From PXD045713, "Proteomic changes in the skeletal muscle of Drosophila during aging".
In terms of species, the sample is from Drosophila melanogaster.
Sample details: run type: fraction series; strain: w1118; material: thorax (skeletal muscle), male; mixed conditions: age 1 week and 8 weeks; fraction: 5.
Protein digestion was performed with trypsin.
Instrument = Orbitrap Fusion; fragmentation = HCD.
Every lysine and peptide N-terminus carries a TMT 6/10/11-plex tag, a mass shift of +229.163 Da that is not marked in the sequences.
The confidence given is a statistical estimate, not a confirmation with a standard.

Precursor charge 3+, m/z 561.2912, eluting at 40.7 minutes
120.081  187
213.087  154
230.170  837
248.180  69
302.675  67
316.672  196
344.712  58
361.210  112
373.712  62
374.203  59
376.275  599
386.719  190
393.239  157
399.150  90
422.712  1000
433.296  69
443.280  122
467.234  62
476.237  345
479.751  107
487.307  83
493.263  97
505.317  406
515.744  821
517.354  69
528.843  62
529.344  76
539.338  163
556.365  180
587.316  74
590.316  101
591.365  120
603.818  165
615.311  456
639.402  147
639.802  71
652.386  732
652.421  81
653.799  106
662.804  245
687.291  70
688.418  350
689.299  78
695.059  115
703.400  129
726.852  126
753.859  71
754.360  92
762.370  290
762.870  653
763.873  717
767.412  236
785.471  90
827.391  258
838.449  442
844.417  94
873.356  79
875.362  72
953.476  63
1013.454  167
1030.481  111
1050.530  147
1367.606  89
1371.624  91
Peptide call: MDRPDADFEK
Estimated confidence: almost certain
Modified residues: only the fixed ones
Molecular formula: C67[13C]8H118N16[15N]2O23S
Error: -1.7 ppm
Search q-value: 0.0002
Neutral mass: 1680.852 Da
Order taken from the database: none
Peak assignments: immonium F = 120.081, internal PD = 213.087, tag ion = 230.170, b3^2 = 316.672, b1 = 361.210, y1 = 376.275, internal PDAD = 399.150, b5^2 = 422.712, b2 = 476.237, y2-H2O = 487.307, y2 = 505.317, b7^2 = 515.744, y8^2 = 603.818, b3-NH3 = 615.311, y3 = 652.386, b9^2 = 653.799, y4 = 767.412, b5-NH3 = 827.391, y5 = 838.449, b5 = 844.417, y6 = 953.476, b7-NH3 = 1013.454, b7 = 1030.481, y7 = 1050.530